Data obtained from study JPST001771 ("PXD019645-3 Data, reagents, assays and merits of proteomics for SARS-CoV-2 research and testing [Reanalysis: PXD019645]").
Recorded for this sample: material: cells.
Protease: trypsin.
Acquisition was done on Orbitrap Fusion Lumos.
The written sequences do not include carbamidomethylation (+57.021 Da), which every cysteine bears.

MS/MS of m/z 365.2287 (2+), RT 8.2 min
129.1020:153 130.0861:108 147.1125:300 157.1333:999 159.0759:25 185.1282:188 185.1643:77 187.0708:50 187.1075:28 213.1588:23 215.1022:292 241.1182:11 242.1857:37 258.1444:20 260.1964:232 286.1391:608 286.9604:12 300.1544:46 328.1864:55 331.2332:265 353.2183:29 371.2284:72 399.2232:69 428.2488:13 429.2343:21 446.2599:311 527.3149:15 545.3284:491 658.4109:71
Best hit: ALVDALK
Probability correct: 60%
Other possibilities: AIVDAIK [40%]
I/L variants: identical fragment masses.
Precursor neutral mass: 728.443 Da
Peak labels (best match): y1-H2O 129.1020, y1-NH3 130.0861, y1 147.1125, a2 157.1333, internal-DA-CO 159.0759, b2 185.1282, internal-LV-CO 185.1643, internal-DA 187.0708, internal-VD-CO 187.1075, internal-LV 213.1588, internal-VD 215.1022, y2-H2O 242.1857, y2 260.1964, internal-VDA 286.1391, internal-DAL 300.1544, internal-LVD 328.1864, y3 331.2332, a4 371.2284, b4 399.2232, y4-H2O 428.2488, y4-NH3 429.2343, y4 446.2599, y5-H2O 527.3149, y5 545.3284, y6 658.4109